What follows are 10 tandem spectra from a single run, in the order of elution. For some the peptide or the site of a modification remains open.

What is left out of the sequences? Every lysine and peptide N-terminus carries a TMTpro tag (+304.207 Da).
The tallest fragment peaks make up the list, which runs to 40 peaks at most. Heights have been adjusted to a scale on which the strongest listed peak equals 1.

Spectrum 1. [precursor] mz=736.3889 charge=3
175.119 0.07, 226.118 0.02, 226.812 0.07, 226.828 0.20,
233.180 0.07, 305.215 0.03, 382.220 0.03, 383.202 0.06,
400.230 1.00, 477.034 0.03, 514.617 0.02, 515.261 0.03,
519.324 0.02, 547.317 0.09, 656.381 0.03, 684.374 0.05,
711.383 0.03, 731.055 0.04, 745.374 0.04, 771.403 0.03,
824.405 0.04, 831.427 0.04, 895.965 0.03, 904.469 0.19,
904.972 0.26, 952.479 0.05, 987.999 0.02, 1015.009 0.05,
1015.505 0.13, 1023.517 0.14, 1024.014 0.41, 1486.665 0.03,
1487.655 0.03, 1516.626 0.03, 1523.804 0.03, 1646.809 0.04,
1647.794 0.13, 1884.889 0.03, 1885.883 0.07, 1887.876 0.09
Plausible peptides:
1) GGQHSGGNFKNDPQR, probability 0.90
Intensity explained: 51%
Ions assigned: 175.119 y1+, 226.118 internal-PQ, 305.215 tag ion, 382.220 y3-H2O+, 383.202 y3-NH3+, 400.230 y3+, 515.261 y4+, 519.324 a3+, 547.317 b3+, 656.381 a4+, 684.374 b4+, 771.403 b5+, 895.965 b12-NH3++, 904.469 b12++, 904.972 b12++ iso1

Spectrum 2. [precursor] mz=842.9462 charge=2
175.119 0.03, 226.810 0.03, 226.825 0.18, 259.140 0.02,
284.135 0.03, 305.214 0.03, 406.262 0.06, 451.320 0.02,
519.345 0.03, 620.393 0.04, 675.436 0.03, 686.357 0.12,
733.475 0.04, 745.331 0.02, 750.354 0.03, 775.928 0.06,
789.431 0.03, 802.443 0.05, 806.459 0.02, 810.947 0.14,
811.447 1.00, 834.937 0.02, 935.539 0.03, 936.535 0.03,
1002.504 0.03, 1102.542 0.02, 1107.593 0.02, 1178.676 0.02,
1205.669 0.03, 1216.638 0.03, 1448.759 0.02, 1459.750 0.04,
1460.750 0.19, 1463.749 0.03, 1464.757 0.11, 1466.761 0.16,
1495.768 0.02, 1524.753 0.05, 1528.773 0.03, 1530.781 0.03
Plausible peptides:
1) TLTISDNGVGM(ox)TR, probability 0.90
Intensity explained: 22%
Ions assigned: 175.119 y1+, 259.140 y2-NH3+, 305.214 tag ion, 406.262 b1+, 519.345 b2+, 620.393 b3+, 686.357 y7-CH4SO+, 733.475 b4+, 750.354 y7+, 810.947 prec-CH4SO++, 935.539 b6+, 936.535 b6+ iso1, 1102.542 y11-CH4SO+, 1205.669 b9+

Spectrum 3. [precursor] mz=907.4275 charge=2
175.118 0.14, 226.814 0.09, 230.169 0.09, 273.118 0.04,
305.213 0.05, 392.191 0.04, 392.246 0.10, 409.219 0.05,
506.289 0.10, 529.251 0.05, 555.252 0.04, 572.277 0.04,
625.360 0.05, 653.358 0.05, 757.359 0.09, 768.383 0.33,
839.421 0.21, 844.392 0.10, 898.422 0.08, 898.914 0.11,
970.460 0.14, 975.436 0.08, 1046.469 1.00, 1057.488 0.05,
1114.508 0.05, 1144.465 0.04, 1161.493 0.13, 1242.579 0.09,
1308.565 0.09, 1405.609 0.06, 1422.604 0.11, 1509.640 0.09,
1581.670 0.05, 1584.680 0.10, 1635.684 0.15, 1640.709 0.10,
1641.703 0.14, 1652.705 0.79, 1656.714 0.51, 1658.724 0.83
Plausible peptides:
1) SNFDAMSGQYYAR, probability 0.99
Intensity explained: 53%
Ions assigned: 175.118 y1+, 273.118 internal-SGQ, 305.213 tag ion, 392.191 y3-NH3+, 392.246 b1+, 409.219 y3+, 506.289 b2+, 555.252 y4-NH3+, 572.277 y4+, 625.360 a3+, 653.358 b3+, 757.359 y6+, 768.383 b4+, 839.421 b5+, 844.392 y7+, 898.422 prec-H2O++, 898.914 prec-NH3++, 970.460 b6+, 975.436 y8+, 1046.469 y9+, 1057.488 b7+, 1114.508 b8+, 1144.465 y10-NH3+, 1161.493 y10+, 1242.579 b9+, 1308.565 y11+, 1422.604 y12+

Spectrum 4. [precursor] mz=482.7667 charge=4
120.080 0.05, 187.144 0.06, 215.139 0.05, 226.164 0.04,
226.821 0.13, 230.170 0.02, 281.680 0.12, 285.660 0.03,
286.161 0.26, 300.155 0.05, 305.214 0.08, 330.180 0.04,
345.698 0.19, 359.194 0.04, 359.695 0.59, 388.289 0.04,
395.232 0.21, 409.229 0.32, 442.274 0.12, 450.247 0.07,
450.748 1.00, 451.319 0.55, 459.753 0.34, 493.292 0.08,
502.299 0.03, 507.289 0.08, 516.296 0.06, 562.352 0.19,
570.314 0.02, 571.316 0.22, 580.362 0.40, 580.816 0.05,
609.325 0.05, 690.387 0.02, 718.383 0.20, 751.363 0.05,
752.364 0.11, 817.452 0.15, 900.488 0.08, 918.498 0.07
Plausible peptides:
1) HEFVTLEGMEK, probability 0.99
Intensity explained: 83%
Ions assigned: 120.080 imm(F), 187.144 internal-TL-CO, 215.139 internal-TL, 226.164 y1++, 281.680 y2-H2O++, 286.161 b2++, 300.155 internal-LEG, 305.214 tag ion, 359.695 b3++, 409.229 b4++, 442.274 b1+, 450.748 b5-H2O++, 451.319 y1+, 459.753 b5++, 507.289 b6-H2O++, 516.296 b6++, 562.352 y2-H2O+, 571.316 b2+, 580.362 y2+, 580.816 b7++, 609.325 b8++, 690.387 a3+, 718.383 b3+, 817.452 b4+, 900.488 b5-H2O+, 918.498 b5+

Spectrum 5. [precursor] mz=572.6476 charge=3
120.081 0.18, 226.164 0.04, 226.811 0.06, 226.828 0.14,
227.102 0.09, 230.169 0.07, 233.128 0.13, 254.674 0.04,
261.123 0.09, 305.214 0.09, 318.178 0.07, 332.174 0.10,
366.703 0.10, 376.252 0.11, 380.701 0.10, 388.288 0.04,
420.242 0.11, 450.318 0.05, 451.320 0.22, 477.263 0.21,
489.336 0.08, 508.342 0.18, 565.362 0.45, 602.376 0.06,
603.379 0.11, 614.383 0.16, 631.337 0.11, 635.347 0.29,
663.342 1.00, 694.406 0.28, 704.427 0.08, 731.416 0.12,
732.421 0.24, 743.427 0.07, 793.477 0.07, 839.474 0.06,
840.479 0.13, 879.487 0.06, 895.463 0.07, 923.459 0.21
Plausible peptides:
1) DGWPYVEGGK, probability 0.99
Intensity explained: 59%
Ions assigned: 226.164 y1++, 233.128 internal-PY-CO, 254.674 y2++, 261.123 internal-PY, 305.214 tag ion, 420.242 b1+, 451.320 y1+, 477.263 b2+, 508.342 y2+, 565.362 y3+, 635.347 a3+, 663.342 b3+, 694.406 y4+, 793.477 y5+, 895.463 a5+, 923.459 b5+

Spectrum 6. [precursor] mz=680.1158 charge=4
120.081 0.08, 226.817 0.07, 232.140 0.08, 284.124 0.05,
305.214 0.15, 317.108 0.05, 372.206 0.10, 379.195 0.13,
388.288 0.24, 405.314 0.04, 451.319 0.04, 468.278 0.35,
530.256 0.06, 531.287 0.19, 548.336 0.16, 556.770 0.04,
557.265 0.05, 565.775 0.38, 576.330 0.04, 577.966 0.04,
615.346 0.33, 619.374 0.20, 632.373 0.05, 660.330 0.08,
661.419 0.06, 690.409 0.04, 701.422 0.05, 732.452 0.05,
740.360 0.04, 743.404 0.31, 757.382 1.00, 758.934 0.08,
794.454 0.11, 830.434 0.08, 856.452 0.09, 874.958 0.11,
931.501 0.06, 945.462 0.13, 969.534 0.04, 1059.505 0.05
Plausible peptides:
1) YFQSDNAADKLVPEGIEGR, probability 0.99
Intensity explained: 78%
Ions assigned: 120.081 imm(F), 232.140 y2+, 284.124 internal-PEG, 305.214 tag ion, 317.108 internal-SDN, 379.195 y7++, 468.278 b1+, 531.287 y5+, 548.336 internal-DK, 615.346 b2+, 619.374 internal-ADK, 660.330 y6+, 661.419 internal-DKL, 690.409 internal-AADK, 701.422 y10++, 732.452 internal-ADKL, 740.360 y7-NH3+, 743.404 b3+, 757.382 y7+, 758.934 y11++, 794.454 y12++, 830.434 b4+, 856.452 y8+, 874.958 b10++, 931.501 b11++, 945.462 b5+, 969.534 y9+, 1059.505 b6+

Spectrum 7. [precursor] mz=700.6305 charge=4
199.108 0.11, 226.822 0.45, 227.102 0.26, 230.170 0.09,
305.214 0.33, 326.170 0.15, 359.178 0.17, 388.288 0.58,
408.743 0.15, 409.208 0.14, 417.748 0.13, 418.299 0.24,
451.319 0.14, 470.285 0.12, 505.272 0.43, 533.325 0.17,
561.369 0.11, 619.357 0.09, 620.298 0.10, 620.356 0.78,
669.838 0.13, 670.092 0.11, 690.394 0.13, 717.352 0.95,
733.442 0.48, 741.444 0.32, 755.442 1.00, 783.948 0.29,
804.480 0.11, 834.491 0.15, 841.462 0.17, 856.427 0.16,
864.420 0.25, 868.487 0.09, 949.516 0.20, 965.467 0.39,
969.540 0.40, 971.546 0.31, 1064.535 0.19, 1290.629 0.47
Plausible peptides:
1) ISDLTDQKPEVTFPDTQTR, probability 0.99
Intensity explained: 62%
Ions assigned: 199.108 internal-PE-CO, 227.102 internal-PE, 305.214 tag ion, 326.170 internal-PEV, 359.178 y6++, 418.299 b1+, 505.272 y4+, 561.369 internal-QK, 620.298 y5+, 620.356 b3+, 717.352 y6+, 733.442 b4+, 755.442 b8++, 834.491 b5+, 864.420 y7+, 868.487 b10++, 949.516 b6+, 965.467 y8+, 1064.535 y9+, 1290.629 y11+

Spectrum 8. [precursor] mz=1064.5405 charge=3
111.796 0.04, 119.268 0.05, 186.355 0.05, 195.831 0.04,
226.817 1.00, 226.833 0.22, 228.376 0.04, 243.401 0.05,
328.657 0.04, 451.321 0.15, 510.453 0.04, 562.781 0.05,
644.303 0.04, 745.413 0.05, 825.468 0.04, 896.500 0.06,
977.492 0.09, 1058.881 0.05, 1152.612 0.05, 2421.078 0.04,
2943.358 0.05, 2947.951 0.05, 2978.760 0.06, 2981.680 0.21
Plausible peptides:
1) GDNSIGEFYSVALTSGHQQADTGTK, probability 0.60
Ions assigned: 451.321 y1+, 825.468 y5+, 896.500 y6+, 977.492 b7+, 1058.881 prec-NH3+++, 1152.612 y8+

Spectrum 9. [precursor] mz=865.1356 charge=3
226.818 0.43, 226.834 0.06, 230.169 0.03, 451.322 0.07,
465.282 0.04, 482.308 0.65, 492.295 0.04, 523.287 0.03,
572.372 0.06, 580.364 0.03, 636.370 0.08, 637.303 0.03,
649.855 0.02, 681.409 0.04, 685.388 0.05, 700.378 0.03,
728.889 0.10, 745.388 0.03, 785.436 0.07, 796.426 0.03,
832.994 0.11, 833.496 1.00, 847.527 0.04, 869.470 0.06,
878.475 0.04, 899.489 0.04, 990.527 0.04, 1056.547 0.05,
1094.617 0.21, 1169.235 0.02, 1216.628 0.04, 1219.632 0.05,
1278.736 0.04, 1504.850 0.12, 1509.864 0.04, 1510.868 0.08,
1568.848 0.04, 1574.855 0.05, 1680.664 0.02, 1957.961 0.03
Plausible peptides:
1) MKDEWTGLVEQADPPIR, probability 0.90
Intensity explained: 33%
Ions assigned: 465.282 y4-NH3+, 482.308 y4+, 492.295 b3++, 649.855 b5++, 700.378 b6++, 728.889 b7++, 785.436 b8++, 796.426 y7+, 899.489 b10++, 990.527 b12-NH3++, 1056.547 b13++, 1094.617 b4-H2O+

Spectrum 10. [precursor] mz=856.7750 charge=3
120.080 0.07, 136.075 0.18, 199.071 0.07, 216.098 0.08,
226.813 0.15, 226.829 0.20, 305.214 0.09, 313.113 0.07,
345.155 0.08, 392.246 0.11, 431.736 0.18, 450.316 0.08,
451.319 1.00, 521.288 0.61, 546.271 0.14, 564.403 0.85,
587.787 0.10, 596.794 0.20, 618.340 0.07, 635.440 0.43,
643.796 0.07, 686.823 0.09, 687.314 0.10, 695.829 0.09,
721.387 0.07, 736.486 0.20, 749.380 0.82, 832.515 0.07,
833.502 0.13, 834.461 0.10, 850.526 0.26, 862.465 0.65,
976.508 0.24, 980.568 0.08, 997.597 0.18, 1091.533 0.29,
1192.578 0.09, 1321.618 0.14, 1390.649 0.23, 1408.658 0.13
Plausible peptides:
1) SEPMLNDTESYFNTAIK, probability 0.99
Intensity explained: 81%
Ions assigned: 120.080 imm(F), 136.075 imm(Y), 216.098 internal-NT, 305.214 tag ion, 392.246 b1+, 451.319 y1+, 521.288 b2+, 564.403 y2+, 618.340 b3+, 635.440 y3+, 721.387 a4+, 736.486 y4+, 749.380 b4+, 832.515 y5-H2O+, 833.502 y5-NH3+, 850.526 y5+, 862.465 b5+, 976.508 b6+, 980.568 y6-NH3+, 997.597 y6+, 1091.533 b7+, 1192.578 b8+, 1321.618 b9+, 1390.649 b10-H2O+, 1408.658 b10+

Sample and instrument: Protein cleavage by trypsin. Data acquired on Orbitrap Fusion Lumos.